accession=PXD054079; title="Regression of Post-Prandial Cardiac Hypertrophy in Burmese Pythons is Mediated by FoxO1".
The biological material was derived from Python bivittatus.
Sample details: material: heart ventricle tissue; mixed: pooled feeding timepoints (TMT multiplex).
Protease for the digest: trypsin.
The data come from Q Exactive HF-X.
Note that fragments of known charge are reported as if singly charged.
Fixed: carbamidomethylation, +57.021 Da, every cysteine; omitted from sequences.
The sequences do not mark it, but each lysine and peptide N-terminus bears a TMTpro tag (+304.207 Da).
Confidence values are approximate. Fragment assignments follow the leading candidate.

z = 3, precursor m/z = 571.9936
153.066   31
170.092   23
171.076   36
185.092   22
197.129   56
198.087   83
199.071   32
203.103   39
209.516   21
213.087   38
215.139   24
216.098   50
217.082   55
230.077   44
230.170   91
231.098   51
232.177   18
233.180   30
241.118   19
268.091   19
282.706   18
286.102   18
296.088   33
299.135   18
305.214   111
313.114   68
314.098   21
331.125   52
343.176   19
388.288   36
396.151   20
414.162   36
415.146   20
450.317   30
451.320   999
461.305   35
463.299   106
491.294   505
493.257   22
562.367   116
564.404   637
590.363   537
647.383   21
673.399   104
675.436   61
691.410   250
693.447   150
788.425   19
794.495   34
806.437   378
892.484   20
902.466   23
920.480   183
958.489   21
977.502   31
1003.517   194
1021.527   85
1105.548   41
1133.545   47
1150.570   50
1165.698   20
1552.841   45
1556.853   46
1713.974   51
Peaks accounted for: 198.087 -> int. NT-H2O; 199.071 -> int. TD-H2O; 203.103 -> int. TE-CO; 213.087 -> int. TE-H2O; 216.098 -> int. NT; 217.082 -> int. TD; 230.077 -> int. DN; 231.098 -> int. TE; 282.706 -> y2++; 305.214 -> tag ion; 313.114 -> int. TDN-H2O; 331.125 -> int. TDN; 451.320 -> y1; 463.299 -> a1; 491.294 -> b1; 562.367 -> a2; 564.404 -> y2; 590.363 -> b2; 673.399 -> b3-H2O; 675.436 -> y3-H2O; 691.410 -> b3; 693.447 -> y3; 788.425 -> b4-H2O; 794.495 -> y4; 806.437 -> b4; 892.484 -> a5; 902.466 -> b5-H2O; 920.480 -> b5; 1003.517 -> b6-H2O; 1021.527 -> b6; 1133.545 -> b7-NH3; 1150.570 -> b7; 1713.974 -> prec
Top hit: WVTDNTEIK
Match probability: 0.99
Modified residues: only the fixed ones | Formula: C65[13C]14H126N14[15N]4O23 | Monoisotopic mass: 1712.9594 Da | Precursor mass error: -0.3 ppm | Share of listed intensity explained: 85% | Bonds covered: 8 of 8 | Taxon: Python bivittatus